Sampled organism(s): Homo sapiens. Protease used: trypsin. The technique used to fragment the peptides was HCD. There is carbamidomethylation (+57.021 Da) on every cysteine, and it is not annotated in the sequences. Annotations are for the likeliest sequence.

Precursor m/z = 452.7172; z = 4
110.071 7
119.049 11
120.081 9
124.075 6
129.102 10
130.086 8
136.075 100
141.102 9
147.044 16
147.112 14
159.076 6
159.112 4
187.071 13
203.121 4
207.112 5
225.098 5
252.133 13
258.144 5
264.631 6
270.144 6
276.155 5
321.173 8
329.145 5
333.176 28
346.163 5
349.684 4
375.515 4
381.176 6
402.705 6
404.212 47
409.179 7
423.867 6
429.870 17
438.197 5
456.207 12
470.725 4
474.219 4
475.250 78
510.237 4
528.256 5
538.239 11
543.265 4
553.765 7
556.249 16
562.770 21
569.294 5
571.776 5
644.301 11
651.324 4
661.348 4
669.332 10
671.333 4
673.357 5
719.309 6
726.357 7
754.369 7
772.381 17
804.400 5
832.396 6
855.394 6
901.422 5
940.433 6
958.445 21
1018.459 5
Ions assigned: 147.112 y1, 276.155 y2, 333.176 y3, 404.212 y4, 475.250 y5, 661.348 y7, 719.309 b6, 832.396 b7, 1018.459 b9, 129.102 y1-H2O, 130.086 y1-NH3, 258.144 y2-H2O, 772.381 y8-H2O, 901.422 y9-H2O, 958.445 y10-H2O, 804.400 a7, 159.076 int. GE-CO, 187.071 int. GE, 225.098 int. SH, 329.145 int. AAGE, 409.179 int. PSHS, 556.249 int. PSHSF, 669.332 int. PSHSFI, 110.071 imm. H, 120.081 imm. F, 136.075 imm. Y
Candidate peptides:
#1 YPSHSFIGEESVAAGEK: very high
PTMs: none | Theoretical neutral mass: 1806.8424 Da | Cleavages seen: 9 of 16 | From protein: Inositol monophosphatase 1 (IMPA1, P29218) | Protein positions: 62-78 | Species: Homo sapiens | Neutral mass: 1806.840 Da | Order not fixed by the main ion series: Y1-F6, G8-E9, S11-V12